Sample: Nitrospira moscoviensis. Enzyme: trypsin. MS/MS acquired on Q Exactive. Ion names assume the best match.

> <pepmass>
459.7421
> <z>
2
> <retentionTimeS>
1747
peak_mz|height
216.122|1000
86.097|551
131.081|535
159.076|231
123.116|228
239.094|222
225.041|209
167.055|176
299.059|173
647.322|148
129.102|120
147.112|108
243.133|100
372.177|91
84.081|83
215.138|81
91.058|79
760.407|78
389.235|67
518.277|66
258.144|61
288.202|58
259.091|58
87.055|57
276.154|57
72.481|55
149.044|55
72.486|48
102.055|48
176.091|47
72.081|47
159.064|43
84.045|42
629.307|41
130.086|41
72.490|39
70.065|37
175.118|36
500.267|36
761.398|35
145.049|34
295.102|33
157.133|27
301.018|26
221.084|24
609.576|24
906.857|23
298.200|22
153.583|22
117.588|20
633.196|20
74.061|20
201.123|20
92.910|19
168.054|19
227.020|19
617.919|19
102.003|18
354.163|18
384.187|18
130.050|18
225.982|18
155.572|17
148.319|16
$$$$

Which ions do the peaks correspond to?
y1 +K at 147.112, y2 +E at 276.154, y3 +I at 389.235, y4 +E at 518.277, y5 +E at 647.322, y6 +L at 760.407, b2 +SA at 159.076, y1-H2O at 129.102, y1-NH3 at 130.086, y2-H2O at 258.144, y4-H2O at 500.267, y5-H2O at 629.307, a2 at 131.081, internal-LEE-H2O at 354.163, internal-LEE at 372.177, Imm-E-H2O at 84.045, Imm-K-NH3 at 84.081, Imm-L/I at 86.097, Imm-E at 102.055

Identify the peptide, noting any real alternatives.
SALEEIEK
Certainty: 99%